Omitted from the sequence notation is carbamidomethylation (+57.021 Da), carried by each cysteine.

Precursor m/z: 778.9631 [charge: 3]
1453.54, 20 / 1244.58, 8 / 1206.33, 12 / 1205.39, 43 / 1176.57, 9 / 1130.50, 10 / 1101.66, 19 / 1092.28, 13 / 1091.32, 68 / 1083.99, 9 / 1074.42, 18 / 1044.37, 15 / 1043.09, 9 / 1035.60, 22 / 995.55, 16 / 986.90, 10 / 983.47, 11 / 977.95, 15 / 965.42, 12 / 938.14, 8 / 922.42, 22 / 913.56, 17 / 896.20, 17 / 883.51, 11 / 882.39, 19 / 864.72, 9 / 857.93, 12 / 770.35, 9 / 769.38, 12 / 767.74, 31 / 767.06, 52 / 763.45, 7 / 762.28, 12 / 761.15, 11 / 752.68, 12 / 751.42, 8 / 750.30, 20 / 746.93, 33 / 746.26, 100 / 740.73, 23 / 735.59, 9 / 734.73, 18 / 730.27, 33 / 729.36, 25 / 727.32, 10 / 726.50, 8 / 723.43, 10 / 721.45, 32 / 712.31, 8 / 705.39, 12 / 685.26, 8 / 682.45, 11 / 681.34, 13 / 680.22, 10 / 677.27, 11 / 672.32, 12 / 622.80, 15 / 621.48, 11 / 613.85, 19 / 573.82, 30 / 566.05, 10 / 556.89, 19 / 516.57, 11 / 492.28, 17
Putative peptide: RVS[Phospho]VCAETFNPDEEEEDND, 98%
Modifications: phosphorylation on S3
Formula: C90H136N25O44PS
Explained intensity: 53%
Cleavages seen: 10 of 18
Observed mass: 2333.867 Da
Termini: one end was not made by the enzyme
Residues the ladder does not order: R1-E7, P11-E13
What each peak is: b8++ or y4 at 492.28; b9-H2O++ at 556.89; b9++ at 566.05; b10-H3PO4++ at 573.82; b10-H2O++ at 613.85; precursor-H3PO4+++ at 746.26; y6 at 750.30; y6 M+1 at 751.42; b14++ at 857.93; b7 at 882.39; b7 M+1 at 883.51; b15-H2O++ at 913.56; b15++ at 922.42; b16-H3PO4++ at 938.14; b8-H2O at 965.42; b16-H2O++ at 977.95; b8 at 983.47; b16++ at 986.90; b17-H3PO4++ at 995.55; b17-H2O++ at 1035.60; b17++ at 1044.37; y9 at 1091.32; y9 M+1 at 1092.28; b18++ at 1101.66; b9 at 1130.50; y10 at 1205.39; y10 M+1 at 1206.33; b10 at 1244.58; y12 at 1453.54

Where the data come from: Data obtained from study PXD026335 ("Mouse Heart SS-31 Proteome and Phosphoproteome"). The sample was obtained from Mus musculus. Experimental condition: material: heart; extract: phosphopeptide enrichment (Fe-IMAC); method: LTQ Orbitrap Velos, CID ion trap MS/MS. Proteolytic enzyme: trypsin. Fragmentation method: CID. Fragments were measured at unit resolution, so match them within 0.5 m/z.